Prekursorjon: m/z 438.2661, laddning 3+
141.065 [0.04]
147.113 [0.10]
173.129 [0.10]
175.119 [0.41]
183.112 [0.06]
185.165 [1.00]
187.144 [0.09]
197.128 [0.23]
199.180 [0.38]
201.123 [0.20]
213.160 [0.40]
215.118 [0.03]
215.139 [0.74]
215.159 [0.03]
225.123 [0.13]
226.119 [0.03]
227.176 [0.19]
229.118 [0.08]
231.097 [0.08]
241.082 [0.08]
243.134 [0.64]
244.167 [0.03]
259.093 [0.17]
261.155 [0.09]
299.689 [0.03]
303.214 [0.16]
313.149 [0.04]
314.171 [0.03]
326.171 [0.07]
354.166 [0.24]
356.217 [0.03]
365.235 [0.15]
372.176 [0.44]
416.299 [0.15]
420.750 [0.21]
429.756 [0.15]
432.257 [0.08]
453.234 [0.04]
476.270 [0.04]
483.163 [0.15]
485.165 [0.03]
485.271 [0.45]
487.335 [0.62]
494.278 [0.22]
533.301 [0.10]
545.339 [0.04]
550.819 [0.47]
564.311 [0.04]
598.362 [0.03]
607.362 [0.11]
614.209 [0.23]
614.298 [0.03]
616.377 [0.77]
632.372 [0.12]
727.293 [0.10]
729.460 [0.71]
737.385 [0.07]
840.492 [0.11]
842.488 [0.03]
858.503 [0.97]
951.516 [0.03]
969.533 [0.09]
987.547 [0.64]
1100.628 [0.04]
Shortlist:
1) VLLEELEALKR: firm, 99%
Modifications: none
Elemental formula: C59H105N15O18
Mass error: +0.2 ppm
Observed mass: 1311.776 Da
Order not shown by the fragments: none
Interpreted peaks: y1 at 175.119, a2 at 185.165, int. LL-CO at 199.180, b2 at 213.160, int. LE-CO at 215.139, int. LE-H2O at 225.123, int. LL at 227.176, int. EE-CO at 231.097, int. EE-H2O at 241.082, int. LE at 243.134, int. EE at 259.093, y5-H2O^2 at 299.689, y2 at 303.214, int. LEA at 314.171, int. LEE-H2O at 354.166, int. LLE at 356.217, y6^2 at 365.235, int. LEE at 372.176, y3 at 416.299, y7-H2O^2 at 420.750, y7^2 at 429.756, y8-H2O^2 at 485.271, y4 at 487.335, y8^2 at 494.278, y9^2 at 550.819, y5-H2O at 598.362, y10^2 at 607.362, y5 at 616.377, y6 at 729.460, y7-H2O at 840.492, y7 at 858.503, y8-H2O at 969.533, y8 at 987.547, y9 at 1100.628

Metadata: The sample derives from Rattus norvegicus. Recorded for this sample: material: beta cell line (insulinoma cells); extract: anti-FLAG co-immunoprecipitate, on-bead tryptic digest. The protein sample was treated with trypsin for digestion. Note that the data were acquired on Q Exactive with HCD fragmentation.